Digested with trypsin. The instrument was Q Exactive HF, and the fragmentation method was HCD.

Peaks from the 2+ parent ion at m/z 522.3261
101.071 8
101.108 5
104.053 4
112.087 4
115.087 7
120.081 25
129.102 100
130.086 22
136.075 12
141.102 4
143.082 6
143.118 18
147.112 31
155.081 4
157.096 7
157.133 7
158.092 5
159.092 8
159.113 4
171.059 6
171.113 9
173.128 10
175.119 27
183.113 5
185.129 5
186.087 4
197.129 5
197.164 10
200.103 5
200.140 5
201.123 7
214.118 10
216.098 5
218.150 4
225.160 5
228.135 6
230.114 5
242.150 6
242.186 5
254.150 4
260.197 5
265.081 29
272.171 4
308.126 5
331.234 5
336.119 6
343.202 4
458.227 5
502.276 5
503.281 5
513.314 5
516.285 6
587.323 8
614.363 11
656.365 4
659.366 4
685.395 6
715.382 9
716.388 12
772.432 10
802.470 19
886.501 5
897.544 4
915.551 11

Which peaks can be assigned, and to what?
147.11	y1
260.20	y2
331.23	y3
802.47	y7
915.55	y8
242.19	b2
897.54	b8
129.10	y1-H2O
130.09	y1-NH3
225.16	b2-NH3
101.11	a1
101.07	immonium Q

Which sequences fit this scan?
KLTQIEALK
Reliability: very strong, 99%